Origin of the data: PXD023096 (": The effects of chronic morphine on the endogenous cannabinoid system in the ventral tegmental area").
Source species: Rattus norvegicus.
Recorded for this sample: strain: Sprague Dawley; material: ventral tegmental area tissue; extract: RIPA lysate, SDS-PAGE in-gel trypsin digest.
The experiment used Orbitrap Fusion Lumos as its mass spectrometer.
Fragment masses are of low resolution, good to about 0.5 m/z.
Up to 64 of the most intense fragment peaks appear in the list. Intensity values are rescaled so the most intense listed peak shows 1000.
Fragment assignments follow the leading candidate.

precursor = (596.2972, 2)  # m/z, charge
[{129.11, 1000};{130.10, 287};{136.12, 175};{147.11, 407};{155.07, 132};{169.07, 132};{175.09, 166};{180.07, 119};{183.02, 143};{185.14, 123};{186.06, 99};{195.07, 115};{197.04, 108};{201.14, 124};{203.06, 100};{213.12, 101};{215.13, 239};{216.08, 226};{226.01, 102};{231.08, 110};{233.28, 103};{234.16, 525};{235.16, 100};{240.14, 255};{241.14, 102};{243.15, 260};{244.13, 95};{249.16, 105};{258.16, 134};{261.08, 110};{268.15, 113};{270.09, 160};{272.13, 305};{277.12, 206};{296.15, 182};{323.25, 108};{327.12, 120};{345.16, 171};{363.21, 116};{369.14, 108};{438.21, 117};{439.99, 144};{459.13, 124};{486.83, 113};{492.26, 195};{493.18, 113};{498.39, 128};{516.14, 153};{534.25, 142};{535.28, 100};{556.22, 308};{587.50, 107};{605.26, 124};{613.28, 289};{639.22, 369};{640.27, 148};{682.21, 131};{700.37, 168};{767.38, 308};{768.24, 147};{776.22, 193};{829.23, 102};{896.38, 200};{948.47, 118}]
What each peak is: {"y1 +K": 147.11, "y2 +S": 234.16, "y3 +E": 363.21, "y4 +E": 492.26, "y5 +F": 639.22, "y6 +K": 767.38, "y7 +E": 896.38, "b2 +[Ammonia-loss]-QA": 183.02, "b3 +L": 296.15, "b6 +EKF": 700.37, "y1-H2O": 129.11, "y3-H2O": 345.16, "a2": 155.07, "a3": 268.15, "prec-H2O(2+)": 587.50, "y5 M+1": 640.27, "y6 M+1": 768.24}
Top candidate: [Ammonia-loss]-QALEKFEESK, 0.99
Mods: ammonia loss on the N-terminus; Elemental formula: C53H82N12O19; Theoretical neutral mass: 1190.5819 Da; Mass error: -1.7 ppm; Bond coverage: 8 of 9; Protein match: Endophilin-A2 (Sh3gl1, O35964); Protein's organism: Rattus norvegicus; Measured neutral mass: 1190.580 Da; Order not shown by the fragments: Q1-A2